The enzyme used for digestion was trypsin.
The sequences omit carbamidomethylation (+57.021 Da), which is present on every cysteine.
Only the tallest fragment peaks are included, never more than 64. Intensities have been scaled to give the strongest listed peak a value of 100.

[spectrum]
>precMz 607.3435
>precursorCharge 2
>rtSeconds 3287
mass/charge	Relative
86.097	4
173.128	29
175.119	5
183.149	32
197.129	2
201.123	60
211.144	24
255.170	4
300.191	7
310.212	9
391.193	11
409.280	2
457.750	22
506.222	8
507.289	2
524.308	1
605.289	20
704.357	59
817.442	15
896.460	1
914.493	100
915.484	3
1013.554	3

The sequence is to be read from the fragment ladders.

The precursor sits at m/z 607.3435 with charge 2+, so the neutral mass is 1212.672 Da.

The y ladder begins at 19.018 (water plus a proton) and is read from the C-terminus:
y1 175.119: +156.101 = R
y3 391.193: +216.074 = possibly D + T, or E + S
y4 506.222: +115.029 = D
y5 605.289: +99.067 = V
y6 704.357: +99.068 = V
y7 817.442: +113.085 = L/I
y8 914.493: +97.051 = P
y9 1013.554: +99.061 = V
Between the last y ion and the whole peptide (MH+): 200.13 = possibly L/I + S, or T + V

b series, read from the N-terminus, starting from a proton (1.007):
b2 201.123: +200.116 = possibly L/I + S, or T + V
b3 300.191: +99.068 = V

Sequence with mass gaps: [gap 200.116]VPLVVD[gap 216.074]R. Any L could be I.

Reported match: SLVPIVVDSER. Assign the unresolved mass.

SL accounts for the 200.116 gap (calc. 200.116).
SE accounts for the 216.074 gap (calc. 216.075).
Calculated mass 1212.671 Da; observed 1212.672 Da.

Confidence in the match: secure, 99%
Labelled peaks: 86.10: imm L/I, 173.13: a2, 175.12: y1, 183.15: internal PI-CO, 197.13: internal VP, 201.12: b2, 211.14: internal PI, 300.19: b3, 310.21: internal LVP, 391.19: y3, 409.28: internal VPIV, 457.75: y8++, 506.22: y4, 507.29: y9++, 524.31: internal PIVVD, 605.29: y5, 704.36: y6, 817.44: y7, 914.49: y8, 1013.55: y9